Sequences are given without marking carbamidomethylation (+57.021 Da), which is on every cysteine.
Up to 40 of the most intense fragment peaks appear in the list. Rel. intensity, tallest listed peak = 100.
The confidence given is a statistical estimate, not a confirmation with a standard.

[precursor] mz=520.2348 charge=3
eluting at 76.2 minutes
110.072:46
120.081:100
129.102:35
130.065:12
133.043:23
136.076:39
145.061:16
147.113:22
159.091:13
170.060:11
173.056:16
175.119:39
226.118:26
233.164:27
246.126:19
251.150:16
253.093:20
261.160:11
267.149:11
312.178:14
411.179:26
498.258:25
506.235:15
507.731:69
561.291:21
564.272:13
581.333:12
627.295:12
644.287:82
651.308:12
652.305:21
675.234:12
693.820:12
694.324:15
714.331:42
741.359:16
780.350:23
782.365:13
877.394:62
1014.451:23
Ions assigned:
* 175.119 = y1 +R
* 312.178 = y2 +H
* 498.258 = y3 +W
* 627.295 = y4 +E
* 714.331 = y5 +S
* 877.394 = y6 +Y
* 1014.451 = y7 +H
* 507.731 = y7++
* 564.272 = y8++ +L
* 644.287 = y9++ +C
* 693.820 = y10++ +V
* 173.056 = b2 +N[+0.9840]G
* 145.061 = a2
* 251.150 = internal LH
* 411.179 = internal CLH
* 110.072 = Imm-H
* 133.043 = Imm-C(cam)
* 136.076 = Imm-Y
* 159.091 = Imm-W
* 694.324 = y10++ M+1
Possible identities:
- N[+0.9840]GVCLHYSEWHR (prob. 99%)
Intensity explained: 58% | Protein's organism: Homo sapiens | Precursor neutral mass: 1557.683 Da

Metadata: The sample derives from Homo sapiens. Experimental condition: material: peripheral blood mononuclear cell nuclear extract; treatment: none (nuclear proteome); extract: nuclear extract, FASP digest; method: label-free, SAX fractionation; fraction: SAX pH 6. Protein cleavage by trypsin. Fragmentation = HCD.